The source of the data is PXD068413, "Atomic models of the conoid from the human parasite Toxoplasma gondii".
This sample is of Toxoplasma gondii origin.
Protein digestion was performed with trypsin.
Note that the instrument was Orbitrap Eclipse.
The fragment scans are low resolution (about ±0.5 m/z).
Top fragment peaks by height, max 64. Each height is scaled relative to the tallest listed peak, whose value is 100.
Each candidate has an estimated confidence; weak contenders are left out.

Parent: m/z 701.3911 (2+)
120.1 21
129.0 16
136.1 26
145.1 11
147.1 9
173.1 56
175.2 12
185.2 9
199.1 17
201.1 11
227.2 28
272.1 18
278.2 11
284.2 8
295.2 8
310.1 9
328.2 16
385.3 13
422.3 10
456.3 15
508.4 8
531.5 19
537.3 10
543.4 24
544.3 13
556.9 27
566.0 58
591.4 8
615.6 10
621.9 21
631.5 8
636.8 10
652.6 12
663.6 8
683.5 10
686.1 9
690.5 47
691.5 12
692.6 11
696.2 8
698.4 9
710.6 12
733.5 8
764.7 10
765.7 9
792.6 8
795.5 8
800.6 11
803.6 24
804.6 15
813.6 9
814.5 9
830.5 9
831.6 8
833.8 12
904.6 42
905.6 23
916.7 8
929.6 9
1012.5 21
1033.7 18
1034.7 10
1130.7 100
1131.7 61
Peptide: TAVPETLFSAPLR
Probability: 99%
Elemental formula: C64H104N16O19 | Calculated monoisotopic mass: 1400.7664 Da | Protein: Actin-like protein ALP3b (ALP3B, S8G0J3) | Measured neutral mass: 1400.768 Da | Order not shown by the fragments: T1-A2, P11-L12
Labelled peaks: 120.1 [imm(F)] | 145.1 [a2] | 173.1 [b2] | 175.2 [y1] | 272.1 [b3] | 385.3 [y3] | 456.3 [y4] | 543.4 [y5] | 566.0 [y10(2+)] | 615.6 [y11(2+)] | 690.5 [y6] | 691.5 [y6+i] | 803.6 [y7] | 804.6 [y7+i] | 904.6 [y8] | 905.6 [y8+i] | 1033.7 [y9] | 1034.7 [y9+i] | 1130.7 [y10] | 1131.7 [y10+i]